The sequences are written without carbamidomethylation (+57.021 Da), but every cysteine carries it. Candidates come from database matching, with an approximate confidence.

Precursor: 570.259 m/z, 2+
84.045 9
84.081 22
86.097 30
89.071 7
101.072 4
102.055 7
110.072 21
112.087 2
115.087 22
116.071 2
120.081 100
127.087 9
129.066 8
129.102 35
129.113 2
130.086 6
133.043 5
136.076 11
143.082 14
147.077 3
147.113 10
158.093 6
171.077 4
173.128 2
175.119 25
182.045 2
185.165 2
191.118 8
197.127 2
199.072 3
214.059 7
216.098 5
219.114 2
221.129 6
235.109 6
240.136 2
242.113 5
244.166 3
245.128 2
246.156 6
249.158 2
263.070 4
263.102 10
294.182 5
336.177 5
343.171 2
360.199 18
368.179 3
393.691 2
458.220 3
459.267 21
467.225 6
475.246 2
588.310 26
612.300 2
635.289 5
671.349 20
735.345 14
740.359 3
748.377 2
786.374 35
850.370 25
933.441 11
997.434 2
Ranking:
* AAFDM(ox)EVNAR [99%]
Modifications: oxidation on M5
Formula: C47H74N14O17S
Cleavages seen: 8 of 9
From protein: Band 7 domain-containing protein (DPMN_008457, A0A9D4RZP2)
Neutral mass: 1138.503 Da
Fragment annotation: {"imm(E-H2O)": 84.045, "imm(E)": 102.055, "imm(R-NH3)": 112.087, "a(2)": 115.087, "imm(F)": 120.081, "imm(R)": 129.113, "b(2)": 143.082, "y(1)-NH3": 158.093, "y(1)": 175.119, "AF-CO internal": 191.118, "AF internal": 219.114, "FD-CO internal": 235.109, "y(2)": 246.156, "DM(ox) internal": 263.070, "FD internal": 263.102, "y(6)-CH4SO^2+": 336.177, "y(3)-NH3": 343.171, "y(3)": 360.199, "y(6)^2+": 368.179, "y(4)": 459.267, "y(5)": 588.310, "y(6)-CH4SO": 671.349, "y(6)": 735.345, "y(7)-CH4SO": 786.374, "y(7)": 850.370, "y(8)-CH4SO": 933.441, "y(8)": 997.434}

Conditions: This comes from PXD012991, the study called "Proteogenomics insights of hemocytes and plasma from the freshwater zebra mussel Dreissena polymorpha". The biological material was derived from Dreissena polymorpha. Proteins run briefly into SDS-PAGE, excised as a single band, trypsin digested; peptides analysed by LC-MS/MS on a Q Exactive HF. Cleavage enzyme: trypsin.